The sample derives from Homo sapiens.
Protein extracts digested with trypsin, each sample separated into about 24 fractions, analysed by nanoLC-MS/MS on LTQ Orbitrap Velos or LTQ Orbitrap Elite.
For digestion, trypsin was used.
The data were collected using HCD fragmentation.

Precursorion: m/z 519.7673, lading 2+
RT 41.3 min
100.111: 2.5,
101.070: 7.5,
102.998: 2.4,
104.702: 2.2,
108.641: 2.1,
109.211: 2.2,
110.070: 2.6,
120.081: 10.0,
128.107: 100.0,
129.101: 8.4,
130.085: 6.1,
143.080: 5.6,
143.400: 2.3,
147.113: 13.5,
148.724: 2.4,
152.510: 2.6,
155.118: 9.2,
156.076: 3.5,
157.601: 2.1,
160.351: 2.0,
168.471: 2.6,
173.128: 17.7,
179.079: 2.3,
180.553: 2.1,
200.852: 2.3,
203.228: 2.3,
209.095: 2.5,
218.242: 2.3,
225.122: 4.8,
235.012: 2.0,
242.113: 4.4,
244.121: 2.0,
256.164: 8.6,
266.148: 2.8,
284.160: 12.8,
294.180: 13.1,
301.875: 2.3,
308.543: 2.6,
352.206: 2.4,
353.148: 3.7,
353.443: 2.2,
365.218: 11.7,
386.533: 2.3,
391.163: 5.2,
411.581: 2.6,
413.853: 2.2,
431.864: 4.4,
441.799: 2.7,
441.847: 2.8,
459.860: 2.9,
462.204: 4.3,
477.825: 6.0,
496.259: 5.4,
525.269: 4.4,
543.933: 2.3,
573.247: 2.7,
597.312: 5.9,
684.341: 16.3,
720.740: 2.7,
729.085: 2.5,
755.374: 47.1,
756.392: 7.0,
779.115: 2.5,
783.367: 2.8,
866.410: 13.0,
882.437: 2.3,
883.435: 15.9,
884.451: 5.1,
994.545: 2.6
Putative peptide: [+42.0106]-IQASTMAFK
Assignment confidence: high
Mods: acetylation on the N-terminus
Chemical formula: C46H75N11O14S
Protein: Transgelin-2 (TAGLN2, P37802)
Neutral mass: 1037.520 Da
Residues the ladder does not order: none
Peak assignments:
mz,ion
147.113,y1
294.180,y2
365.218,y3
496.259,y4
597.312,y5
684.341,y6
755.374,y7
883.435,y8
284.160,b2
129.101,y1-H2O
130.085,y1-NH3
866.410,y8-NH3
266.148,b2-H2O
525.269,b5-H2O
128.107,a1
256.164,a2
391.163,internal ASTM
101.070,immonium Q
120.081,immonium F